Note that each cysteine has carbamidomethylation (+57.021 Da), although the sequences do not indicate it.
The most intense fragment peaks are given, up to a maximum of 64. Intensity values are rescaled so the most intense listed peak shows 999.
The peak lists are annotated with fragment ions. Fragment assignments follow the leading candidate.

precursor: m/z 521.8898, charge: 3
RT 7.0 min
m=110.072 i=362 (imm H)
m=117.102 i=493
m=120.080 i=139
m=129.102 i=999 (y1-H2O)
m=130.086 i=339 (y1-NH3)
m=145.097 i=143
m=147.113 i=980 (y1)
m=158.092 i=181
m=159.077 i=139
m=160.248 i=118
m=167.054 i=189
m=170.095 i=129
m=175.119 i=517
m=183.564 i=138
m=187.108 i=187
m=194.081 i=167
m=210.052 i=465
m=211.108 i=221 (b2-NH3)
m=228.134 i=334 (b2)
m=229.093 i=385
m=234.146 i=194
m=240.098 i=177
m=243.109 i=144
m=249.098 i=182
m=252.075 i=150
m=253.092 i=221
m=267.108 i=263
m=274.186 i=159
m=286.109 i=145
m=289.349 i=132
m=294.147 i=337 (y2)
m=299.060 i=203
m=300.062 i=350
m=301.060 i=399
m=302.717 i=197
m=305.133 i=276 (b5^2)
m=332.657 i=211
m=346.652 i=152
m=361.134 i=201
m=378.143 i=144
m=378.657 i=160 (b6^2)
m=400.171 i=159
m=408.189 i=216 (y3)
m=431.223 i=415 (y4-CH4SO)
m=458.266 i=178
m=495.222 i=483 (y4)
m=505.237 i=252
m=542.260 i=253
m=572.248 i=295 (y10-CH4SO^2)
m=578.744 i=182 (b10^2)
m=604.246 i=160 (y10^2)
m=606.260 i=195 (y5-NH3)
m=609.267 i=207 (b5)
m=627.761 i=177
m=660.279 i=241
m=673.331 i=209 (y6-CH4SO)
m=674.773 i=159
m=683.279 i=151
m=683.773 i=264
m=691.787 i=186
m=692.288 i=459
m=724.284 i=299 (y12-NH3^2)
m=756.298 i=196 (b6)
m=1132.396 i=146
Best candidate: VQEHDM(ox)ANQSNM(ox)K (0.99)
Mods: oxidation on M6 and oxidation on M12
Elemental formula: C60H98N20O25S2
Calculated monoisotopic mass: 1562.6453 Da
Precursor error: +1.4 ppm
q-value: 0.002
Protein's organism: Caenorhabditis elegans

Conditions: Species in the dataset: Caenorhabditis elegans and Homo sapiens. Proteolysis was carried out with trypsin. How were the spectra acquired? On Q Exactive HF, using HCD.